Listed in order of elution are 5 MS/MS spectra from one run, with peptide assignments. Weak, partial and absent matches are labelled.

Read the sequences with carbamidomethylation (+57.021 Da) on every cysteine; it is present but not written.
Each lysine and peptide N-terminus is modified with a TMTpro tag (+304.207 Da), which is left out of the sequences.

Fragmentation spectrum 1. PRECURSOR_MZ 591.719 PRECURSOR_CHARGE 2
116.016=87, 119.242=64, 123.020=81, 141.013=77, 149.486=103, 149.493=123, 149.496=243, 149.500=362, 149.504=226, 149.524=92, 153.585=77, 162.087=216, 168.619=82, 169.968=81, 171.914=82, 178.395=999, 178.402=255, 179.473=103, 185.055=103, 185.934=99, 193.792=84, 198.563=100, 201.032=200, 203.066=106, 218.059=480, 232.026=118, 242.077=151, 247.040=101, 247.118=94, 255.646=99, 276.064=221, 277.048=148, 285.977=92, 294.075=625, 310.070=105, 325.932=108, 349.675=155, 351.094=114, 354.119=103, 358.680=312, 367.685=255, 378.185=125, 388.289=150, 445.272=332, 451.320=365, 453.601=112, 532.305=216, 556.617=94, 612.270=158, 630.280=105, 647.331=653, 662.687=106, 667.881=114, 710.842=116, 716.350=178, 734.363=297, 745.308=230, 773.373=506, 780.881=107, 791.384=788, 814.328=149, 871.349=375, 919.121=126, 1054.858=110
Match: S[Phospho]ASDSGCD - 95%
Monoisotopic mass: 1181.4232 Da
Protein's organism: Homo sapiens
Assigned peaks:
116.016=87 "?", 119.242=64 "?", 123.020=81 "?", 141.013=77 "?", 149.486=103 "?", 149.493=123 "?", 149.496=243 "?", 149.500=362 "?", 149.504=226 "?", 149.524=92 "?", 153.585=77 "?", 162.087=216 "?", 168.619=82 "?", 169.968=81 "?", 171.914=82 "?", 178.395=999 "?", 178.402=255 "?", 179.473=103 "?", 185.055=103 "?", 185.934=99 "?", 193.792=84 "?", 198.563=100 "?", 201.032=200 "?", 203.066=106 "?", 218.059=480 "?", 232.026=118 "?", 242.077=151 "?", 247.040=101 "?", 247.118=94 "?", 255.646=99 "?", 276.064=221 "y2-H2O", 277.048=148 "?", 285.977=92 "?", 294.075=625 "y2", 310.070=105 "?", 325.932=108 "?", 349.675=155 "?", 351.094=114 "y3", 354.119=103 "?", 358.680=312 "?", 367.685=255 "?", 378.185=125 "?", 388.289=150 "?", 445.272=332 "b2-H3PO4", 451.320=365 "?", 453.601=112 "?", 532.305=216 "b3-H3PO4", 556.617=94 "?", 612.270=158 "b3-H2O", 630.280=105 "b3", 647.331=653 "b4-H3PO4", 662.687=106 "?", 667.881=114 "?", 710.842=116 "?", 716.350=178 "?", 734.363=297 "b5-H3PO4", 745.308=230 "b4", 773.373=506 "?", 780.881=107 "?", 791.384=788 "b6-H3PO4", 814.328=149 "b5-H2O", 871.349=375 "b6-H2O", 919.121=126 "?", 1054.858=110 "?"

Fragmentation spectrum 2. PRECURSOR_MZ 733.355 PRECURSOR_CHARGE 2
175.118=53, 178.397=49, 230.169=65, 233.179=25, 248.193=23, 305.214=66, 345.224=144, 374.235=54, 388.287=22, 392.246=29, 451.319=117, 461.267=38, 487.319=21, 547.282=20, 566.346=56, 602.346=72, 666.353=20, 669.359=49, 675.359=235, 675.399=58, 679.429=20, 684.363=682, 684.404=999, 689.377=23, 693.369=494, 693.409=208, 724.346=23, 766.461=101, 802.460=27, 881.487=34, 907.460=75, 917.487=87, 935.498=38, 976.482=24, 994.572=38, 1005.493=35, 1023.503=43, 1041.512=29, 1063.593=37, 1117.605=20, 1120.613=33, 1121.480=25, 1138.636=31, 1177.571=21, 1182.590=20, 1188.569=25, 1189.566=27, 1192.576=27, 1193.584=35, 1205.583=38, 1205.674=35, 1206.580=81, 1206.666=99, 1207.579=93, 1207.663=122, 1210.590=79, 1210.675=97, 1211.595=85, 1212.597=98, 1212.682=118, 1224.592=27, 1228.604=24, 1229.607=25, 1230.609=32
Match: SS[Phospho]FNVSDVAR - 55%; alternatively S[Phospho]SFNVSDVAR - 5%
Assigned peaks, assuming the first:
175.118=53 "y1", 178.397=49 "?", 230.169=65 "?", 233.179=25 "?", 248.193=23 "?", 305.214=66 "whole tag", 345.224=144 "y3", 374.235=54 "?", 388.287=22 "?", 392.246=29 "b1", 451.319=117 "?", 461.267=38 "b2-H3PO4", 487.319=21 "?", 547.282=20 "y5", 566.346=56 "?", 602.346=72 "?", 666.353=20 "?", 669.359=49 "?", 675.359=235 "?", 675.399=58 "?", 679.429=20 "?", 684.363=682 "p-H3PO4++", 684.404=999 "?", 689.377=23 "?", 693.369=494 "?", 693.409=208 "?", 724.346=23 "p-H2O++", 766.461=101 "?", 802.460=27 "?", 881.487=34 "?", 907.460=75 "y8", 917.487=87 "?", 935.498=38 "?", 976.482=24 "y9-H3PO4", 994.572=38 "?", 1005.493=35 "?", 1023.503=43 "b7-H3PO4", 1041.512=29 "?", 1063.593=37 "?", 1117.605=20 "?", 1120.613=33 "?", 1121.480=25 "b7", 1138.636=31 "?", 1177.571=21 "?", 1182.590=20 "?", 1188.569=25 "?", 1189.566=27 "?", 1192.576=27 "?", 1193.584=35 "?", 1205.583=38 "?", 1205.674=35 "?", 1206.580=81 "?", 1206.666=99 "?", 1207.579=93 "?", 1207.663=122 "?", 1210.590=79 "?", 1210.675=97 "?", 1211.595=85 "?", 1212.597=98 "?", 1212.682=118 "?", 1224.592=27 "?", 1228.604=24 "?", 1229.607=25 "?", 1230.609=32 "?"

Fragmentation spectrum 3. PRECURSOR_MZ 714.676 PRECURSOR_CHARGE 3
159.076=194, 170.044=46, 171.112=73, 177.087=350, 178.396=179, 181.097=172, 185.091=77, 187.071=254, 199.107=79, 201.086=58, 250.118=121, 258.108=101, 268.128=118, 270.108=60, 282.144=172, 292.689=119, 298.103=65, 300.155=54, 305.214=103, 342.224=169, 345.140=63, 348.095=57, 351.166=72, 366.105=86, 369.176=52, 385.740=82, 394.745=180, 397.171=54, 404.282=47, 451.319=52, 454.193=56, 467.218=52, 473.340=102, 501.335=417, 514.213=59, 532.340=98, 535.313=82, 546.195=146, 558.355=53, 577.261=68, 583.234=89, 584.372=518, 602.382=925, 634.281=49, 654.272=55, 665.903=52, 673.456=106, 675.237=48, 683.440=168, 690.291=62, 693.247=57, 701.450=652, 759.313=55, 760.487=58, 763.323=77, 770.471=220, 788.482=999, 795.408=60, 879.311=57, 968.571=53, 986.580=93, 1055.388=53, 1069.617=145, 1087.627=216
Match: PVTVSPTTPTS[Phospho]PTEGEAS - 85%; alternatively PVTVSPTTPT[Phospho]SPTEGEAS - 5%
Monoisotopic mass: 2141.0102 Da
Protein's organism: Homo sapiens
Assigned peaks, assuming the first:
159.076=194 "y2-H2O", 170.044=46 "?", 171.112=73 "internal PT-CO", 177.087=350 "y2", 178.396=179 "?", 181.097=172 "internal PT-H2O", 185.091=77 "internal SP", 187.071=254 "internal EG", 199.107=79 "internal PT", 201.086=58 "internal EA", 250.118=121 "?", 258.108=101 "internal GEA", 268.128=118 "?", 270.108=60 "?", 282.144=172 "internal PTT-H2O", 292.689=119 "?", 298.103=65 "?", 300.155=54 "internal PTT", 305.214=103 "whole tag", 342.224=169 "?", 345.140=63 "y4-H2O", 348.095=57 "internal PTS[Phospho]-H2O", 351.166=72 "?", 366.105=86 "internal PTS[Phospho]", 369.176=52 "?", 385.740=82 "?", 394.745=180 "?", 397.171=54 "?", 404.282=47 "?", 451.319=52 "?", 454.193=56 "?", 467.218=52 "?", 473.340=102 "a2", 501.335=417 "b2", 514.213=59 "internal PTEGE", 532.340=98 "?", 535.313=82 "?", 546.195=146 "?", 558.355=53 "?", 577.261=68 "?", 583.234=89 "?", 584.372=518 "b3-H2O", 602.382=925 "b3", 634.281=49 "?", 654.272=55 "?", 665.903=52 "?", 673.456=106 "a4", 675.237=48 "?", 683.440=168 "b4-H2O", 690.291=62 "y7", 693.247=57 "internal PTS[Phospho]PTE", 701.450=652 "b4", 759.313=55 "y8-H3PO4", 760.487=58 "a5", 763.323=77 "?", 770.471=220 "b5-H2O", 788.482=999 "b5", 795.408=60 "?", 879.311=57 "?", 968.571=53 "b7-H2O", 986.580=93 "b7", 1055.388=53 "y10", 1069.617=145 "b8-H2O", 1087.627=216 "b8"

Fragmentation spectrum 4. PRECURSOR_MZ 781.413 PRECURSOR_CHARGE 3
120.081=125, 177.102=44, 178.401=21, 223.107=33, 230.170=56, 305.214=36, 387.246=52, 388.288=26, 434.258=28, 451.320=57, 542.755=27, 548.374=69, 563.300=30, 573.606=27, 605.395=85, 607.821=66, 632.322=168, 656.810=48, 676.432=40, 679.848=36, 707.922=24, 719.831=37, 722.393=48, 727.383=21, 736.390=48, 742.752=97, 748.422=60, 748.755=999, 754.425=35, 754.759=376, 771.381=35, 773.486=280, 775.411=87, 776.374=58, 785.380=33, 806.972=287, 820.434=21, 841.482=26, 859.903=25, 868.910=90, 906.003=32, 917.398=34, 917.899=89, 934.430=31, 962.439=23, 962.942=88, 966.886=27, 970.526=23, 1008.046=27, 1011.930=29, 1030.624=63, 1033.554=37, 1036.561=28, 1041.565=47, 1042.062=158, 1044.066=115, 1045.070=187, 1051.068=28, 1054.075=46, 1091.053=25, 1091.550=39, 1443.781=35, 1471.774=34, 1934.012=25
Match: EESPT[Phospho]RIN[Deamidated]GSIPAGPK - 90%
Monoisotopic mass: 2341.2176 Da
Protein's organism: Homo sapiens
Assigned peaks:
120.081=125 "?", 177.102=44 "?", 178.401=21 "?", 223.107=33 "?", 230.170=56 "?", 305.214=36 "whole tag", 387.246=52 "y5++", 388.288=26 "?", 434.258=28 "b1", 451.320=57 "y1", 542.755=27 "b6++", 548.374=69 "y2", 563.300=30 "b2", 573.606=27 "?", 605.395=85 "y3", 607.821=66 "b8-H3PO4++", 632.322=168 "b3-H2O", 656.810=48 "b8++", 676.432=40 "y4", 679.848=36 "b10-H3PO4++", 707.922=24 "y11++", 719.831=37 "b10-H2O++", 722.393=48 "?", 727.383=21 "?", 736.390=48 "b11-H3PO4++", 742.752=97 "?", 748.422=60 "?", 748.755=999 "p-H3PO4+++", 754.425=35 "?", 754.759=376 "?", 771.381=35 "?", 773.486=280 "y5", 775.411=87 "p-H2O+++", 776.374=58 "b11-H2O++", 785.380=33 "b11++", 806.972=287 "?", 820.434=21 "b13-H3PO4++", 841.482=26 "y14-H3PO4++", 859.903=25 "?", 868.910=90 "?", 906.003=32 "y15-H3PO4++", 917.398=34 "?", 917.899=89 "?", 934.430=31 "?", 962.439=23 "?", 962.942=88 "?", 966.886=27 "?", 970.526=23 "?", 1008.046=27 "?", 1011.930=29 "?", 1030.624=63 "y8", 1033.554=37 "?", 1036.561=28 "?", 1041.565=47 "?", 1042.062=158 "?", 1044.066=115 "?", 1045.070=187 "?", 1051.068=28 "?", 1054.075=46 "?", 1091.053=25 "?", 1091.550=39 "?", 1443.781=35 "?", 1471.774=34 "b11-H3PO4", 1934.012=25 "?"

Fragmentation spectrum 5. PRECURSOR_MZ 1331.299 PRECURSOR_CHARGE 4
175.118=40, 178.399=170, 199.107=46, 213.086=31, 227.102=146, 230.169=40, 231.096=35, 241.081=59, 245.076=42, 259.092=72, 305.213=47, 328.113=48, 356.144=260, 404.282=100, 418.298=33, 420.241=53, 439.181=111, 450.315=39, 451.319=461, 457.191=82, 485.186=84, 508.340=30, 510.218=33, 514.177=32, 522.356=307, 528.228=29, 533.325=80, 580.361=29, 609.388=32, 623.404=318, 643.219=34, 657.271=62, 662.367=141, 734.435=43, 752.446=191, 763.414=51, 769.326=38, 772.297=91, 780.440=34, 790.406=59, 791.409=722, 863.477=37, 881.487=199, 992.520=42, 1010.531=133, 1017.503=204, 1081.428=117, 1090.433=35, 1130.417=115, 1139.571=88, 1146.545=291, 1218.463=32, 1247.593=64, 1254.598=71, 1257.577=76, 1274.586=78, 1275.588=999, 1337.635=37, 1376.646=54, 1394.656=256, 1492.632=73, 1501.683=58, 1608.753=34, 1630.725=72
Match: VEEEPEEEPEETAEDTTEDTEQDEDEEM[Oxidation]DVGT[Phospho]DEEEETAK with an M+1 precursor - 85%
Monoisotopic mass: 5320.1326 Da
Protein's organism: Homo sapiens
Assigned peaks:
175.118=40 "?", 178.399=170 "?", 199.107=46 "internal EP-CO", 213.086=31 "internal ET-H2O", 227.102=146 "internal EP", 230.169=40 "?", 231.096=35 "internal ET", 241.081=59 "internal EE-H2O", 245.076=42 "internal ED", 259.092=72 "internal EE", 305.213=47 "whole tag", 328.113=48 "?", 356.144=260 "internal EEP", 404.282=100 "b1", 418.298=33 "?", 420.241=53 "?", 439.181=111 "?", 450.315=39 "?", 451.319=461 "y1", 457.191=82 "internal PEET", 485.186=84 "internal EEEP", 508.340=30 "?", 510.218=33 "?", 514.177=32 "?", 522.356=307 "y2", 528.228=29 "internal PEETA", 533.325=80 "b2", 580.361=29 "?", 609.388=32 "?", 623.404=318 "y3", 643.219=34 "?", 657.271=62 "internal PEETAE", 662.367=141 "b3", 734.435=43 "y4-H2O", 752.446=191 "y4", 763.414=51 "a4", 769.326=38 "?", 772.297=91 "?", 780.440=34 "?", 790.406=59 "?", 791.409=722 "b4", 863.477=37 "y5-H2O", 881.487=199 "y5", 992.520=42 "y6-H2O", 1010.531=133 "y6", 1017.503=204 "b6", 1081.428=117 "?", 1090.433=35 "?", 1130.417=115 "?", 1139.571=88 "y7", 1146.545=291 "b7", 1218.463=32 "?", 1247.593=64 "a8", 1254.598=71 "y8", 1257.577=76 "b8-H2O", 1274.586=78 "?", 1275.588=999 "b8", 1337.635=37 "y9-H3PO4", 1376.646=54 "?", 1394.656=256 "y10-H3PO4", 1492.632=73 "y10", 1501.683=58 "b10", 1608.753=34 "y12-H3PO4", 1630.725=72 "b11"

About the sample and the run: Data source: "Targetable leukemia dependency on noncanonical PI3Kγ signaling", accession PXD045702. Source species: Homo sapiens. Protease used: trypsin. Data were collected with HCD fragmentation on Orbitrap Fusion Lumos.